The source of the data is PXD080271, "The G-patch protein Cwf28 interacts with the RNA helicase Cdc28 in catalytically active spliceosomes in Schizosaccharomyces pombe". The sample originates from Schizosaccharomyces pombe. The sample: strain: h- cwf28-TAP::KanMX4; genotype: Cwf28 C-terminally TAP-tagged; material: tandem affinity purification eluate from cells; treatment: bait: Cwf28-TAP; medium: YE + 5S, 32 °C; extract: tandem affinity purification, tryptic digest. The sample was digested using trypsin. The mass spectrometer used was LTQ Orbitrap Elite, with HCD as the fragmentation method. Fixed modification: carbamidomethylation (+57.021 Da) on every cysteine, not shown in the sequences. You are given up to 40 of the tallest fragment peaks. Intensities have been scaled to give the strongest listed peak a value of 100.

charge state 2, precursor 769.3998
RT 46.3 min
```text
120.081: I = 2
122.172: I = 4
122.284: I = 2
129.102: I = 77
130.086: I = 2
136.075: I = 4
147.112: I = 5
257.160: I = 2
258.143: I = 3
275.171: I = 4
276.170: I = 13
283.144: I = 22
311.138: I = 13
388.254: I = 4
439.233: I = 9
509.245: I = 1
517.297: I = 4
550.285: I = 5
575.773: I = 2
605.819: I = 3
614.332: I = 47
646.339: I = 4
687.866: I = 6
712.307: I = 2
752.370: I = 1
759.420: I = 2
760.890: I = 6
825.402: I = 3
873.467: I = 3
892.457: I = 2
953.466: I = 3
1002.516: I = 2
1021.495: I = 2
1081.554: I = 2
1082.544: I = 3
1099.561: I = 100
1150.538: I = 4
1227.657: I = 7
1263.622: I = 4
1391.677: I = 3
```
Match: YFKPENIEELQK
Posterior probability: 99%
Mods: none | Chemical formula: C71H108N16O22 | Precursor error: +1.7 ppm | From protein: Pre-mRNA-splicing factor ATP-dependent RNA helicase-like protein cdc28 (cdc28, Q10752) | Protein's organism: Schizosaccharomyces pombe | Observed mass: 1536.785 Da | Termini: one end was not made by the enzyme
Matched peaks:
120.081,F immonium
129.102,y(1)-H2O
130.086,y(1)-NH3
136.075,Y immonium
147.112,y(1)
257.160,y(2)-H2O
258.143,y(2)-NH3
275.171,y(2)
276.170,internal FK
283.144,a(2)
311.138,b(2)
388.254,y(3)
439.233,b(3)
517.297,y(4)
550.285,y(9)^2
575.773,b(9)^2
605.819,y(10)-NH3^2
614.332,y(10)^2
646.339,y(5)
687.866,y(11)^2
759.420,y(6)
760.890,parent-NH3^2
873.467,y(7)
892.457,b(7)
1002.516,y(8)
1021.495,b(8)
1081.554,y(9)-H2O
1082.544,y(9)-NH3
1099.561,y(9)
1150.538,b(9)
1227.657,y(10)
1263.622,b(10)
1391.677,b(11)